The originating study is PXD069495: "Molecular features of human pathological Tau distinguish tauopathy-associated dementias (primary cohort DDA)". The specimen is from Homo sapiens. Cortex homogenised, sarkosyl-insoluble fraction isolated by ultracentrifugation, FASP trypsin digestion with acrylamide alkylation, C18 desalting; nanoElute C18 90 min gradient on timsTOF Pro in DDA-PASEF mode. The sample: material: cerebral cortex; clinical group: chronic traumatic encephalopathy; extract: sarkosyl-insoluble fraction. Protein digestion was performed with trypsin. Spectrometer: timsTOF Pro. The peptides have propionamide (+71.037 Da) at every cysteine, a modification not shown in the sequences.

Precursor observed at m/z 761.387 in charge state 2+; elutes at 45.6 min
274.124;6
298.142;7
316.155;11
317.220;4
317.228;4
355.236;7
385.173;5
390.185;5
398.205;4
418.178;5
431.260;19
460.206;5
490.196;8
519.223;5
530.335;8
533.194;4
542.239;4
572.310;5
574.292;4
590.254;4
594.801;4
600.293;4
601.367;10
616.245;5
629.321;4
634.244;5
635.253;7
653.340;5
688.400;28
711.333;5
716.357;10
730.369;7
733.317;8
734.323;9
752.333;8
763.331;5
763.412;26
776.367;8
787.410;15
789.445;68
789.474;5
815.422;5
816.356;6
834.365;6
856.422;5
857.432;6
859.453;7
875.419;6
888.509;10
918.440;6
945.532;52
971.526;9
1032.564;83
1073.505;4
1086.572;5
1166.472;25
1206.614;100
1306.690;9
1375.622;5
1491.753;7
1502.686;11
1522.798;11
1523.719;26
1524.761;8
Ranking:
#1 DTVCSGVTSAVNVAK (0.99)
Modified residues: only the fixed ones
Formula: C62H108N18O24S
Explained intensity: 59%
Bonds covered: 11 of 14
Protein match: Perilipin-4 (PLIN4, Q96Q06)
Residues: 533-547
Fragment assignments:
274.124  int. VC
298.142  b3-H2O
316.155  b3
317.220  y3
418.178  int. VCSG
431.260  y4
490.196  b4
530.335  y5
594.801  y12-H2O++
601.367  y6
616.245  b6-H2O
634.244  b6
653.340  y13++
688.400  y7
733.317  b7
789.445  y8
816.356  b8-H2O
834.365  b8
888.509  y9
945.532  y10
1032.564  y11
1073.505  b11-H2O
1206.614  y12